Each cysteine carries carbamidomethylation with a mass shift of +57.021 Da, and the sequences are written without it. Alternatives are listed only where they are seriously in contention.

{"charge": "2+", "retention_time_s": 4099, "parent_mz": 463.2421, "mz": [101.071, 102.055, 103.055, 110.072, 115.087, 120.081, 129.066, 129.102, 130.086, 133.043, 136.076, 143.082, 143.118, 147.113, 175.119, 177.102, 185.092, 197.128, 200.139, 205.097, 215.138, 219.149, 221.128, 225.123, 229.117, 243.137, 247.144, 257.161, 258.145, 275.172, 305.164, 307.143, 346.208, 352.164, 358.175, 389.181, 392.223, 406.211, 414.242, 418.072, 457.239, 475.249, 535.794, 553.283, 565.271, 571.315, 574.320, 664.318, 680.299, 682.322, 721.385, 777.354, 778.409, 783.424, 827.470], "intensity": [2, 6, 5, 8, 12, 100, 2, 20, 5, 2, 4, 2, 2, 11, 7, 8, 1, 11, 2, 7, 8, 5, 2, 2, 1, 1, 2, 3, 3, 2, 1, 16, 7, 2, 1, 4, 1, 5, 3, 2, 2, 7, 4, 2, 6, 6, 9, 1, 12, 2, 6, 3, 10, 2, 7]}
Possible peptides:
1. FGFVEAQK (99%)
Formula: C44H64N10O12 | Theoretical neutral mass: 924.4705 Da | Precursor error: -0.9 ppm | Intensity explained: 59% | Precursor neutral mass: 924.470 Da | Stretches of unproven order: none
Labelled peaks: 101.07 is Q immonium, 102.06 is E immonium, 120.08 is F immonium, 129.10 is y1-H2O, 130.09 is y1-NH3, 147.11 is y1, 177.10 is a2, 205.10 is b2, 219.15 is FV-CO internal, 229.12 is VE internal, 247.14 is FV internal, 257.16 is y2-H2O, 258.15 is y2-NH3, 275.17 is y2, 346.21 is y3, 352.16 is b3, 457.24 is y4-H2O, 475.25 is y4, 574.32 is y5, 721.39 is y6, 778.41 is y7

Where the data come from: Peptides were produced with trypsin as the protease. Run on Q Exactive.